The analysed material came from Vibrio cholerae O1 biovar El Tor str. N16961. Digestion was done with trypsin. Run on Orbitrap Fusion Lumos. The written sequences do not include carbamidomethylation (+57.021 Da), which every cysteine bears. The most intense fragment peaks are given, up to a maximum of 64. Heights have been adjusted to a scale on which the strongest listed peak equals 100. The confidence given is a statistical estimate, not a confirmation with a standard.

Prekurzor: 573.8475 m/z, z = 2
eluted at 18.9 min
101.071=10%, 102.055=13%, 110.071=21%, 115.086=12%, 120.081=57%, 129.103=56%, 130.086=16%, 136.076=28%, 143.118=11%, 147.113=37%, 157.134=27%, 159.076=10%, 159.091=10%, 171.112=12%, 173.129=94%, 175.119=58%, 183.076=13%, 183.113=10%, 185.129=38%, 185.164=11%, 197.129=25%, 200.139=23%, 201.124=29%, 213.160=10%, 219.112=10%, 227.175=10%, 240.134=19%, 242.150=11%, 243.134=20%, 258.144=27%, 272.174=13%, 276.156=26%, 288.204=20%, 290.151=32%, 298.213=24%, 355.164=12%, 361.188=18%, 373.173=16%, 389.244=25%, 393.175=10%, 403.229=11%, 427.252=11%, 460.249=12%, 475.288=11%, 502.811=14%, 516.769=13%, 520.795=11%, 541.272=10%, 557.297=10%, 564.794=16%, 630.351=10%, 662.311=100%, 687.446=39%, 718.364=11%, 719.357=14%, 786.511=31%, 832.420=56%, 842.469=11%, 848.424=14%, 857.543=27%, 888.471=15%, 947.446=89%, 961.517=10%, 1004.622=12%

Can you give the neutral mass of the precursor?
M = (m/z − 1.00728) × 2 = 1145.680 Da.

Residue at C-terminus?
Lysine (K).

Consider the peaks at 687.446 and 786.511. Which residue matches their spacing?
Observed 99.065, residue mass 99.068, matched to valine (V).

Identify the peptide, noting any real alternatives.
AAFAVLVEKAK [99%]

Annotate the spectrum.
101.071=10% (?), 102.055=13% (imm E), 110.071=21% (?), 115.086=12% (a(2)), 120.081=57% (imm F), 129.103=56% (y(1)-H2O), 130.086=16% (y(1)-NH3), 136.076=28% (?), 143.118=11% (?), 147.113=37% (y(1)), 157.134=27% (?), 159.076=10% (?), 159.091=10% (?), 171.112=12% (?), 173.129=94% (?), 175.119=58% (?), 183.076=13% (?), 183.113=10% (?), 185.129=38% (?), 185.164=11% (?), 197.129=25% (?), 200.139=23% (y(2)-H2O), 201.124=29% (y(2)-NH3), 213.160=10% (?), 219.112=10% (?), 227.175=10% (?), 240.134=19% (?), 242.150=11% (?), 243.134=20% (?), 258.144=27% (?), 272.174=13% (?), 276.156=26% (?), 288.204=20% (?), 290.151=32% (b(3)), 298.213=24% (?), 355.164=12% (?), 361.188=18% (b(4)), 373.173=16% (?), 389.244=25% (?), 393.175=10% (?), 403.229=11% (?), 427.252=11% (?), 460.249=12% (b(5)), 475.288=11% (y(4)), 502.811=14% (y(9)++), 516.769=13% (?), 520.795=11% (?), 541.272=10% (?), 557.297=10% (?), 564.794=16% (?), 630.351=10% (?), 662.311=100% (?), 687.446=39% (y(6)), 718.364=11% (?), 719.357=14% (?), 786.511=31% (y(7)), 832.420=56% (?), 842.469=11% (?), 848.424=14% (?), 857.543=27% (y(8)), 888.471=15% (?), 947.446=89% (?), 961.517=10% (?), 1004.622=12% (y(9))